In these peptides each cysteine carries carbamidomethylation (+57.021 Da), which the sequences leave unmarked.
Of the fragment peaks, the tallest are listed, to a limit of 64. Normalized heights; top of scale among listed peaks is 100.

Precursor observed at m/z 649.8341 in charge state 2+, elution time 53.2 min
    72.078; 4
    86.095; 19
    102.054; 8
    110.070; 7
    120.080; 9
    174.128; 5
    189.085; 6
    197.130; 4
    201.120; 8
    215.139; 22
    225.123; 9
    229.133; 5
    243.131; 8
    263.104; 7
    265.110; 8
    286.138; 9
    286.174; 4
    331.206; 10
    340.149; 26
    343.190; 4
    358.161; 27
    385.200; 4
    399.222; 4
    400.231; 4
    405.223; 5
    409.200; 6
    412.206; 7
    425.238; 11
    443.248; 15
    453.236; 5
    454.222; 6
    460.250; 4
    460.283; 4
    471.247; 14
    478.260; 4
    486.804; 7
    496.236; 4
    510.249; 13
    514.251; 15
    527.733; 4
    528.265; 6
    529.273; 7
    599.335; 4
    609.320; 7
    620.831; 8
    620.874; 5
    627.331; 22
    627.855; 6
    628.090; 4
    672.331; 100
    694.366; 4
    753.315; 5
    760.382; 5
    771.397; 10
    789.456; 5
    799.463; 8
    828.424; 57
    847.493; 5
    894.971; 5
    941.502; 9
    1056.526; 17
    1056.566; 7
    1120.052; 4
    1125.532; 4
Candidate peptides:
1) EIDIGVPDEVGR	0.99
Modified residues: none
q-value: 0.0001
Order not shown by the fragments: E1-I2, P7-D8, V10-R12
Fragment ions:
mz,ion
672.331,y6
828.424,y8
358.161,b3
340.149,b3-H2O
215.139,a2
627.331,b6
86.095,immonium L/I
1056.526,y10
443.248,a4
471.247,b4
510.249,b5-H2O
771.397,y7
331.206,y3
286.138,int(DIG)
941.502,y9
225.123,b2-H2O
243.131,b2
102.054,a1
609.320,b6-H2O
528.265,b5
453.236,b4-H2O
72.078,immonium V
460.250,y4
399.222,int(IDIG)
197.130,int(VP)
599.335,a6

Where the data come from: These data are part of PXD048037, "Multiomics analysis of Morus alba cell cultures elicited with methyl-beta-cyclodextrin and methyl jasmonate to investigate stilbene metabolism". The specimen is from Morus alba. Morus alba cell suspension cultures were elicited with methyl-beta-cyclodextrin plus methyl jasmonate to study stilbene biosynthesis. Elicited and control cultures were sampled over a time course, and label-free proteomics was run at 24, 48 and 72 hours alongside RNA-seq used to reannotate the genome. The sample: material: suspension culture cells; extract: total protein, phenol extraction, tryptic digest. enzyme=trypsin. Tandem mass spectra were obtained on 6550 iFunnel Q-TOF LC/MS by means of CID fragmentation.